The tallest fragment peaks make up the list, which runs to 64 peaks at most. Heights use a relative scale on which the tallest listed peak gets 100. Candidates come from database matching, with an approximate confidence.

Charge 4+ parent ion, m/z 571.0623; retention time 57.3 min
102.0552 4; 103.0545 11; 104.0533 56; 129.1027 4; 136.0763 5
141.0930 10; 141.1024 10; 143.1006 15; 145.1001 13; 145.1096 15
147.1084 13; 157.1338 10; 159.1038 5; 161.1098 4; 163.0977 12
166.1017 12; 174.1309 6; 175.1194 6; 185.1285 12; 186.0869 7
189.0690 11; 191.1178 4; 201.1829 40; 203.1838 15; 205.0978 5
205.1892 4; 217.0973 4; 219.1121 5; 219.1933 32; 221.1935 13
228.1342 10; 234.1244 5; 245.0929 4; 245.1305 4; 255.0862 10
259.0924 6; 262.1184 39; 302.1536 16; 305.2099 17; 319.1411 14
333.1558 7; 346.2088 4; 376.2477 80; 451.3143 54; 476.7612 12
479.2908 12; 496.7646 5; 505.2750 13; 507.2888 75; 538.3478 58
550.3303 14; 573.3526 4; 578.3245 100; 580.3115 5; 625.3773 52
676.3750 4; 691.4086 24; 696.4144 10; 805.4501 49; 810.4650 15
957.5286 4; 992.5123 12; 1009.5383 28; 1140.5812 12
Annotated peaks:
- y1 +K[+304.2054], 451.3143
- y2 +S, 538.3478
- y3 +S, 625.3773
- y4 +A, 696.4144
- y5 +N, 810.4650
- y6 +F, 957.5286
- b1 +[+304.2054]-A, 376.2477
- b2 +M, 507.2888
- b3 +A, 578.3245
- b4 +L, 691.4086
- b5 +N, 805.4501
- b7 +FG, 1009.5383
- b8 +M, 1140.5812
- b7-NH3, 992.5123
- a2, 479.2908
- a3, 550.3303
- int. AL-CO, 157.1338
- int. AL, 185.1285
- int. NA, 186.0869
- int. GM, 189.0690
- int. AF-CO, 191.1178
- int. FG, 205.0978
- int. AF, 219.1121
- int. LN, 228.1342
- int. NF-CO, 234.1244
- int. ML, 245.1305
- int. NF, 262.1184
- int. GML, 302.1536
- int. NFG, 319.1411
- int. AFN, 333.1558
- imm M, 104.0533
- whole tag, 305.2099
Candidate: [+304.2054]-AMALNFGMLAFNASSK[+304.2054]
Confidence: confident
Elemental formula: C88[13C]14H165N25[15N]2O27S2
Matched intensity: 72%
Backbone bonds with an ion: 13 of 15
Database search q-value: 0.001
Source protein: Mitochondrial 2-oxoglutarate/malate carrier protein (PCOR1329_LOCUS76855, A0ABN9XIA0)
Observed mass: 2280.220 Da

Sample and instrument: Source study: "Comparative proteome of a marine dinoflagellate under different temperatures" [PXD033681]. Sample origin: Prorocentrum donghaiense. Digestion enzyme: trypsin. Instrument: Q Exactive (fragmentation by HCD).